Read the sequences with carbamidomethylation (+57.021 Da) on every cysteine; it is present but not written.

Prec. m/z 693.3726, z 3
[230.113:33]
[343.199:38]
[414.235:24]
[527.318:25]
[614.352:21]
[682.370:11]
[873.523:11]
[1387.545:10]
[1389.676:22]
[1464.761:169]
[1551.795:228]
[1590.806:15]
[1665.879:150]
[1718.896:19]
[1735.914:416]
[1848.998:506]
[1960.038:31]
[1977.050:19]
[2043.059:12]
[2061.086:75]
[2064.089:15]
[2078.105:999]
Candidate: TQIALSPNNHEVHIYK[+86.0368]K [very weak, 35%] or something unlisted [moderate, 65%]
Measured neutral mass: 2077.096 Da
Peak labels:
873.523: y6
1464.761: y11
1551.795: y12
1735.914: y14
1848.998: y15
1977.050: y16
230.113: b2
343.199: b3
414.235: b4
527.318: b5
614.352: b6
1718.896: y14-NH3
1960.038: y16-NH3
2078.105: parent

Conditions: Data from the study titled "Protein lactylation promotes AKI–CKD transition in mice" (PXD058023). The sample was prepared from Mus musculus. Recorded for this sample: material: kidney. The digesting enzyme was trypsin. Mass spectrometer: timsTOF Pro. Fragments with a clear isotope pattern were recalculated as singly charged ions.